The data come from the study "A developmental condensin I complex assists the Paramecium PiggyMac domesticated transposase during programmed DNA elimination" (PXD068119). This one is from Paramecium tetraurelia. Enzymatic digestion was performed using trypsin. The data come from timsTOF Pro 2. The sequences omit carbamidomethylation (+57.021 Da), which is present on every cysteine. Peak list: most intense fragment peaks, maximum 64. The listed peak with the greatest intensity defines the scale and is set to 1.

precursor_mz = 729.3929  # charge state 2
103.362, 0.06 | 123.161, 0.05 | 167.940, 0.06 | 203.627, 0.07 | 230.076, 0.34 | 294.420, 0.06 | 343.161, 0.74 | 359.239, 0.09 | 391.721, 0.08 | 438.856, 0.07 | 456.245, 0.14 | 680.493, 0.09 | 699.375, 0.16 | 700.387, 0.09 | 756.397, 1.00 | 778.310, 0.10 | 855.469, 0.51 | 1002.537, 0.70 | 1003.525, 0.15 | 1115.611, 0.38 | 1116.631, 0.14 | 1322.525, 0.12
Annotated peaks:
ion	m/z
y3 +AIR	359.239
y7	699.375
y8 +G	756.397
y9 +V	855.469
y10 +F	1002.537
y11 +I	1115.611
b2 +ND	230.076
b3 +I	343.161
b4 +I	456.245
ID: NDIIFVGPGADAIR
Match confidence: 99%
Explained intensity: 78%
Protein: Uncharacterized protein (GSPATT00001876001, A0D718)
Precursor neutral mass: 1456.771 Da
Order taken from the database: N1-D2, P8-D11, A12-R14